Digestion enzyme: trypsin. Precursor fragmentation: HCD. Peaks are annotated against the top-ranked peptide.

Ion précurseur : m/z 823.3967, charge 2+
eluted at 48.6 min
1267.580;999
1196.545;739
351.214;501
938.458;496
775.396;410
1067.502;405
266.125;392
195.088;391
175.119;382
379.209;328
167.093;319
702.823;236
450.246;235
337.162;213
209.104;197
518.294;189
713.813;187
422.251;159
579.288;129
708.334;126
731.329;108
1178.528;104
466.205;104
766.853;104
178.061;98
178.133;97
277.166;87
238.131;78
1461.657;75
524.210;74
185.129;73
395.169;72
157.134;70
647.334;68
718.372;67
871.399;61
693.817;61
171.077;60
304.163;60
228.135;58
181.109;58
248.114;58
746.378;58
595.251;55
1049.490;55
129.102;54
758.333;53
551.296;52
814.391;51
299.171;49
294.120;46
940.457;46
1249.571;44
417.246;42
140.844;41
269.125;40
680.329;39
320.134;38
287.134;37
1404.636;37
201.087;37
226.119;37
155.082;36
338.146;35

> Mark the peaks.
175.119: y1 +R; 304.163: y2 +E; 417.246: y3 +L; 518.294: y4 +T; 647.334: y5 +E; 718.372: y6 +A; 775.396: y7 +G; 938.458: y8 +Y; 1067.502: y9 +E; 1196.545: y10 +E; 1267.580: y11 +A; 1404.636: y12 +H; 702.823: y12^2; 1461.657: y13 +G; 731.329: y13^2; 766.853: y14^2 +A; 185.129: b2 +IA; 379.209: b4 +GH; 450.246: b5 +A; 579.288: b6 +E; 708.334: b7 +E; 871.399: b8 +Y; 287.134: y2-NH3; 1049.490: y9-H2O; 1178.528: y10-H2O; 1249.571: y11-H2O; 693.817: y12-H2O^2; 758.333: y14-NH3^2; 157.134: a2; 351.214: a4; 422.251: a5; 551.296: a6; 814.391: p-H2O^2; 167.093: GH-CO internal; 181.109: HA-CO internal; 195.088: GH internal; 201.087: AE internal; 209.104: HA internal; 266.125: AGH internal; 320.134: HAE-H2O internal; 337.162: AGHA internal; 338.146: HAE internal; 395.169: GHAE internal

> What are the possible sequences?
IAGHAEEYGAETLER
Certainty: 0.99
Not ruled out: nothing close

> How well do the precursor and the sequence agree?
The computed m/z is 823.3945; the error is therefore +2.7 ppm.

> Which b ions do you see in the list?
b2, b4, b5, b6, b7 and b8.